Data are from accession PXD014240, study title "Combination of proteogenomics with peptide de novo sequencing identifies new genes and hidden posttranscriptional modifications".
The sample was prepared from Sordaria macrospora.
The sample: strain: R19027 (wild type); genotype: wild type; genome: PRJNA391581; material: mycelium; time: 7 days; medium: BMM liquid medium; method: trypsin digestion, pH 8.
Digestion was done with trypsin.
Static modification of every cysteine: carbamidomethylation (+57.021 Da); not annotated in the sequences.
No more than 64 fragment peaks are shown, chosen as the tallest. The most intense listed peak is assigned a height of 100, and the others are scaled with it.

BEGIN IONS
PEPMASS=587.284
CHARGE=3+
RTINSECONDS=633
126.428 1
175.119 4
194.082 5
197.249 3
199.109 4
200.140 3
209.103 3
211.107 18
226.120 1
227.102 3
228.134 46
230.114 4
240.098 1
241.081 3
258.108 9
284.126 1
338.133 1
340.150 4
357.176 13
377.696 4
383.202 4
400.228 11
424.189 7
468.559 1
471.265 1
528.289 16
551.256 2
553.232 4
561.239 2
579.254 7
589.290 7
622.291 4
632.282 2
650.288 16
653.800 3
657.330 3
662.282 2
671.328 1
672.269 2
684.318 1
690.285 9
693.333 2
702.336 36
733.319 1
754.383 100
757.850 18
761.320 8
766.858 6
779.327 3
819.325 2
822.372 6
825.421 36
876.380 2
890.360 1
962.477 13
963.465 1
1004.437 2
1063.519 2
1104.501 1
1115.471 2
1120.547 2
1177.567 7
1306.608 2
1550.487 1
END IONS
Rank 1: VQEPEGGTHAPEGAPQR (very high)
PTMs: none | Molecular formula: C73H114N24O27 | Monoisotopic mass: 1758.8285 Da | Intensity explained: 81% | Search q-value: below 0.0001 | Source protein: Uncharacterized protein (SMACR_08539, A0A8S9A026) | Species: Sordaria macrospora | Peptide ends: one end was not made by the enzyme
Matched peaks:
175.119 y1
400.228 y3
471.265 y4
528.289 y5
657.330 y6
754.383 y7
377.696 y7++
825.421 y8
962.477 y9
1063.519 y10
1120.547 y11
1177.567 y12
589.290 y12++
1306.608 y13
702.336 y14++
468.559 y14+++
766.858 y15++
228.134 b2
357.176 b3
383.202 y3-NH3
693.333 y14-H2O++
757.850 y15-H2O++
822.372 y16-NH3++
211.107 b2-NH3
340.150 b3-NH3
200.140 a2
199.109 int EP-CO
209.103 int HA
226.120 int PQ
227.102 int EP
230.114 int QE-CO
240.098 int QE-H2O
258.108 int QE
284.126 int PEG
579.254 int PEGGTH